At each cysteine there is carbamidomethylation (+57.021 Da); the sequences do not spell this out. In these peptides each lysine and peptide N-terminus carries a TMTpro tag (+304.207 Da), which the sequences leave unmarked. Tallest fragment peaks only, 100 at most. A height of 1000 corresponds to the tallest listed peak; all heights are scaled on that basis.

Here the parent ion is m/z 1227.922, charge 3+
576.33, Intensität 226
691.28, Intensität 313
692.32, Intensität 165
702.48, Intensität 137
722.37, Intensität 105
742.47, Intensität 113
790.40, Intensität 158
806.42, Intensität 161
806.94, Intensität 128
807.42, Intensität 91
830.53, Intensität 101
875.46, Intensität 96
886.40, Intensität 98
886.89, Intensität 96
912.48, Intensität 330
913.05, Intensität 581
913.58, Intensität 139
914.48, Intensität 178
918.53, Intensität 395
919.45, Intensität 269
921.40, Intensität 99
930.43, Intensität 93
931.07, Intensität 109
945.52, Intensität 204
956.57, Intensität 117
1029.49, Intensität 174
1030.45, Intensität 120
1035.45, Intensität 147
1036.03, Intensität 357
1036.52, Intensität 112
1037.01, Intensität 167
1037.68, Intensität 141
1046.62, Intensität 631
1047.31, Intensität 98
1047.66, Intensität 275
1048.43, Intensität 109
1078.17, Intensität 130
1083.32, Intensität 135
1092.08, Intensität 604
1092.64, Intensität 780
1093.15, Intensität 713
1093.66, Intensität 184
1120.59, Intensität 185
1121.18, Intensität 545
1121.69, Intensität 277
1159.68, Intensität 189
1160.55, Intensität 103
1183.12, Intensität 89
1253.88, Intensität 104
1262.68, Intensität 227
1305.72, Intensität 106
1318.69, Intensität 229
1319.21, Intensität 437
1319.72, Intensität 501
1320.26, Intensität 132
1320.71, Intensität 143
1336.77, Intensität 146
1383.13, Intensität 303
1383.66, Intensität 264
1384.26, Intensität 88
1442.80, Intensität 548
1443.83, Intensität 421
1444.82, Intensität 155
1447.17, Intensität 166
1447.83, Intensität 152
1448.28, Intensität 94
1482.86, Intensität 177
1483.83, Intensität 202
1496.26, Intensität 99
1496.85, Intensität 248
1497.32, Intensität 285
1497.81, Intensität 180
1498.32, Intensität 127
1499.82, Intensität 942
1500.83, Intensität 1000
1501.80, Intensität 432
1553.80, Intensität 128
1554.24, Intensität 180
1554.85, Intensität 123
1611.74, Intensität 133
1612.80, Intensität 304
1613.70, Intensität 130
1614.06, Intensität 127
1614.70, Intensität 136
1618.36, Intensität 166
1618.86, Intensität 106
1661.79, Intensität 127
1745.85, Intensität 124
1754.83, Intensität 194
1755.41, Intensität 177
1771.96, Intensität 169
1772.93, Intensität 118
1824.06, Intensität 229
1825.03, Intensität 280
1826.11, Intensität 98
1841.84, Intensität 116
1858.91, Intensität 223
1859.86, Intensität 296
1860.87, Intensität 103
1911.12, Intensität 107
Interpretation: HFIQDTCLYECSPNLGPWIQQVDQSWR, probability 99%
Monoisotopic mass: 3680.7465 Da
Bonds covered: 15 of 26
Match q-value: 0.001
Source protein: Folate receptor alpha (FOLR1, F7BP60)
Organism: Macaca mulatta
Measured neutral mass: 3680.744 Da
Assignments: 1500.83 is y12+i; 1499.82 is y12; 1046.62 is b6 or y8; 1092.08 is b15^2; 1442.80 is y11; 1319.72 is b8; 1443.83 is y11+i; 918.53 is y7; 912.48 is y15^2; 691.28 is y5; 1612.80 is y13; 1383.13 is b20^2; 1859.86 is b12+i; 1825.03 is y15+i; 919.45 is y7+i; 1824.06 is y15; 1318.69 is y21^2 or b19^2; 576.33 is y4; 1858.91 is b12; 945.52 is b5; 1159.68 is y9; 1120.59 is b16^2; 1029.49 is y8-17; 1771.96 is b11; 692.32 is y5+i; 806.42 is b10^2; 790.40 is y6; 1035.45 is b14^2; 702.48 is b3; 1611.74 is b10; 1613.70 is y13+i; 1553.80 is b23^2; 1030.45 is y8-17+i; 1772.93 is b11+i; 1841.84 is b12-17; 1911.12 is y16; 1160.55 is y9+i; 830.53 is b4; 1496.26 is b22^2

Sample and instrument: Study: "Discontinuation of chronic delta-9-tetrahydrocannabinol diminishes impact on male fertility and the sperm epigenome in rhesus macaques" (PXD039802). Taxon: Macaca mulatta. The sample: run type: fraction series; material: seminal fluid; mixed conditions: pre-THC, moderate THC, heavy THC and post-discontinuation samples plus pooled reference. Peptides were produced with trypsin as the protease. Instrument | Orbitrap Fusion. Fragments were measured at unit resolution, so match them within 0.5 m/z.